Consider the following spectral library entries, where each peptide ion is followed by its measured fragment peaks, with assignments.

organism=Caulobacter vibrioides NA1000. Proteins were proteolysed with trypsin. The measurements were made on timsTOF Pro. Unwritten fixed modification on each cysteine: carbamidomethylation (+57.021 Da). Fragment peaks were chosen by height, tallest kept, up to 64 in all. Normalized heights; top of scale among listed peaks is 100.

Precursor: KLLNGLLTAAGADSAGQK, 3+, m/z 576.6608
276.1732[6]
290.1480[6]
293.0846[8]
329.1327[7]
349.1674[6]
351.2002[7]
395.1189[6]
403.2314[12] [y4]
404.7742[7]
426.1652[6]
427.2773[8] [b8++]
431.7865[9]
445.2756[12]
449.2675[7]
463.1407[7]
463.6895[6]
468.3535[6]
481.7360[7]
484.2416[7]
489.3109[8] [b10-H2O++]
490.2585[31] [y5]
499.2101[6]
499.2668[6]
509.3086[6] [b5-NH3]
510.6567[9]
524.7656[7]
526.3329[9] [b5]
528.3390[7]
532.7360[7]
549.2579[6]
561.2614[7]
561.8017[6]
564.9852[9]
568.2872[6]
568.8120[9]
570.9969[6]
605.2756[10]
605.2907[18] [y6]
612.3846[8]
639.4181[28] [b6]
652.3157[9]
676.3249[26] [y7]
676.3406[9]
714.4288[8]
717.3896[14]
727.8788[7]
733.3459[100] [y8]
736.3665[6]
752.5051[26] [b7]
779.3377[21]
789.4258[8]
799.9368[7]
804.3868[44] [y9]
805.3471[9]
835.5347[31] [b8-H2O]
846.4550[6]
853.5472[19] [b8]
875.4230[37] [y10]
899.5044[8]
906.5722[8] [b9-H2O]
924.5880[16] [b9]
935.5034[10]
976.4612[14] [y11]
993.4133[6]
Certainty: almost certain